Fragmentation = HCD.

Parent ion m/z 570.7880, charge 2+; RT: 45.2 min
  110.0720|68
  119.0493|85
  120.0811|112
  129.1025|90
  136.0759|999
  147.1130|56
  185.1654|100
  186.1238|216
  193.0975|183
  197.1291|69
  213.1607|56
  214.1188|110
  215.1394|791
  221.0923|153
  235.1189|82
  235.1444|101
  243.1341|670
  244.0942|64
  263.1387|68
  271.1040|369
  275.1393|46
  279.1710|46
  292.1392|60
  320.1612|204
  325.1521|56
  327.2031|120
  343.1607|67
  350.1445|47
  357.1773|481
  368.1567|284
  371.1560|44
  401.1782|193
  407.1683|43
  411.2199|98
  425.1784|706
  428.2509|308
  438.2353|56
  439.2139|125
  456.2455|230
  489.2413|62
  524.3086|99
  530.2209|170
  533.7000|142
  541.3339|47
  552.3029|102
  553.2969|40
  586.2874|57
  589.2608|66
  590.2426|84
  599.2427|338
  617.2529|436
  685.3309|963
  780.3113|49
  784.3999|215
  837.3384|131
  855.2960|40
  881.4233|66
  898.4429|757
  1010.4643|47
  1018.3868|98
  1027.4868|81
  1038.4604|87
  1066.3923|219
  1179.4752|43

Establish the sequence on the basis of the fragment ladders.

A precursor at m/z 570.7880 with charge 2+ means a neutral mass of 1139.561 Da.

y ladder, starting at 19.018 for water plus a proton, read from the C-terminus:
y2 271.1040: +252.0862 = a gap that may be D + H (this step gives no order)
y3 368.1567: +97.0527 = P
y4 425.1784: +57.0217 = G
y6 685.3309: +260.1525 = a gap that may be F + L/I (this step gives no order)
y7 784.3999: +99.0690 = V
y8 898.4429: +114.0430 = N
y9 1027.4868: +129.0439 = E
What is left from the last y ion to MH+: 113.08 = L/I

The b series is read from the N-terminus and starts from a proton (1.007):
b2 243.1341: +242.1268 = a gap that may be E + L/I, or K + N (this step gives no order)
b3 357.1773: +114.0432 = N
b4 456.2455: +99.0682 = V

What the steps support is LENV<gap 260.1525>GP<gap 252.0862>; they leave the rest open. Read L as L or I.

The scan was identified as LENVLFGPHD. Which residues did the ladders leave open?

- LF: calculated 260.152, observed 260.1525
- HD: calculated 252.086, observed 252.0862
The whole peptide comes to 1139.561 Da, against 1139.561 measured.

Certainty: 99%
Marked peaks: 110.0720: imm H, 120.0811: imm F, 185.1654: internal VL-CO, 186.1238: internal NV-CO, 213.1607: internal VL, 214.1188: internal NV, 215.1394: a2, 235.1189: internal PH, 243.1341: b2, 244.0942: internal EN, 271.1040: y2, 292.1392: internal GPH, 325.1521: internal ENV-H2O, 327.2031: internal NVL, 343.1607: internal ENV, 350.1445: y3-H2O, 357.1773: b3, 368.1567: y3, 407.1683: y4-H2O, 425.1784: y4, 428.2509: a4, 438.2353: b4-H2O, 456.2455: b4, 552.3029: b5-NH3, 685.3309: y6, 784.3999: y7, 881.4233: y8-NH3, 898.4429: y8, 1010.4643: y9-NH3, 1027.4868: y9